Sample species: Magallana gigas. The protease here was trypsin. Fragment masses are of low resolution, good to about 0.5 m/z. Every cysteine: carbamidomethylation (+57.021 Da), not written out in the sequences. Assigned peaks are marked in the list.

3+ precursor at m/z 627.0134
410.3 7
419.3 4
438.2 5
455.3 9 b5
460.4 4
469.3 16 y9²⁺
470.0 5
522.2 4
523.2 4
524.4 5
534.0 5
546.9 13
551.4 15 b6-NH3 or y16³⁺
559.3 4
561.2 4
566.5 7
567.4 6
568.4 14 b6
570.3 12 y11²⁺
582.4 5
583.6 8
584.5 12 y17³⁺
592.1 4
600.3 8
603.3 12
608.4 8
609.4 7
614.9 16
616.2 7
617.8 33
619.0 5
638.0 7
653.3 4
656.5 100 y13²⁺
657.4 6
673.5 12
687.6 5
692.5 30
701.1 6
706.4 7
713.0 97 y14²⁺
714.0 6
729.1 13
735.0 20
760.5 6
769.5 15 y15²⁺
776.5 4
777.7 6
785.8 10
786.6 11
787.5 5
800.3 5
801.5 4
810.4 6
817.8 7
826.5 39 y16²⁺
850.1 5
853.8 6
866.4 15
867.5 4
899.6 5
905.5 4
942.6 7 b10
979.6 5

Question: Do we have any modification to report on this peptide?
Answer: No, nothing to report.

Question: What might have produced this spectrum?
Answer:
  AGVNLLGDSDIHAVTGVLK (confident)

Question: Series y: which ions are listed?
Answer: y9, y11, y13, y14, y15, y16 and y17.